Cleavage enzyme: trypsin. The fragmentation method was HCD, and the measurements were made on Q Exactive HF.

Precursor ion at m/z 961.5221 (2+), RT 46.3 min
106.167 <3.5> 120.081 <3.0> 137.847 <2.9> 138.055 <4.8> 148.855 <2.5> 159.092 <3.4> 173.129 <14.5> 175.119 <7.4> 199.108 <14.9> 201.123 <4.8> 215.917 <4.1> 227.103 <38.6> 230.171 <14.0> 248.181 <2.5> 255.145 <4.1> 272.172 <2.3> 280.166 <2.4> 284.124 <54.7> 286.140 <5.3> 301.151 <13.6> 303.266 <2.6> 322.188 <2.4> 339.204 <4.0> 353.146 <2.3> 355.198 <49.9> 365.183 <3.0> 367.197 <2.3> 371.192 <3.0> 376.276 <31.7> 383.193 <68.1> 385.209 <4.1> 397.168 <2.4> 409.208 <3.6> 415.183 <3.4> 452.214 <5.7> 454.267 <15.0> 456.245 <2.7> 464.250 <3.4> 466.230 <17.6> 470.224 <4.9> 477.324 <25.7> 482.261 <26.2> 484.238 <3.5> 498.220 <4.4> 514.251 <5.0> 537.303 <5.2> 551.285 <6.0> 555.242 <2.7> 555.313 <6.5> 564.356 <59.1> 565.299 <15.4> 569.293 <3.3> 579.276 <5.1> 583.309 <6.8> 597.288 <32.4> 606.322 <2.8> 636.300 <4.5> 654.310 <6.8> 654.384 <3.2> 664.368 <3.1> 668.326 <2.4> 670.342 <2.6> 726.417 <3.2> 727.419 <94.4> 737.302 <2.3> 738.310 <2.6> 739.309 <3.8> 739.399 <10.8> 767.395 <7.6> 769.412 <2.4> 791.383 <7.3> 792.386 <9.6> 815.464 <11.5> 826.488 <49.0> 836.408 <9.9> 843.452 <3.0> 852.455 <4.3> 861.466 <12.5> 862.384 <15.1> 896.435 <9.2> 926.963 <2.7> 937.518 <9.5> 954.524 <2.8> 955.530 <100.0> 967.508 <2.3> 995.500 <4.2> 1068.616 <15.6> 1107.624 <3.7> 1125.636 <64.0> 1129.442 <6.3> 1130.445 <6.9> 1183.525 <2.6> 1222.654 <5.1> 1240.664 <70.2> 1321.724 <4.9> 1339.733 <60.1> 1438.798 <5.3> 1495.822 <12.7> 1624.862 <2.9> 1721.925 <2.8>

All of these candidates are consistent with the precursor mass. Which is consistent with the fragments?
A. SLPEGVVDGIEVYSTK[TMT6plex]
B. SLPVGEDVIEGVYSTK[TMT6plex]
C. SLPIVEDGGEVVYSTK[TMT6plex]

Answer: A, SLPEGVVDGIEVYSTK[TMT6plex].

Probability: 0.99
Fragment matches: 376.28: y1; 477.32: y2; 564.36: y3; 727.42: y4; 826.49: y5; 955.53: y6; 1068.62: y7; 1125.64: y8; 1240.66: y9; 1339.73: y10; 1438.80: y11; 1495.82: y12; 1624.86: y13; 1721.93: y14; 861.47: y14++; 201.12: b2; 484.24: b5; 583.31: b6; 967.51: b10; 937.52: y6-H2O; 1107.62: y8-H2O; 1222.65: y9-H2O; 1321.72: y10-H2O; 852.46: y14-H2O++; 280.17: b3-H2O; 409.21: b4-H2O; 466.23: b5-H2O; 565.30: b6-H2O; 664.37: b7-H2O; 836.41: b9-H2O; 173.13: a2; 456.25: a5; 555.31: a6; 199.11: internal PE-CO; 227.10: internal PE; 284.12: internal PEG; 286.14: internal EGV; 371.19: internal GVVD; 383.19: internal PEGV; 385.21: internal EGVV; 415.18: internal DGIE; 482.26: internal PEGVV; 597.29: internal PEGVVD; 230.17: cleaved tag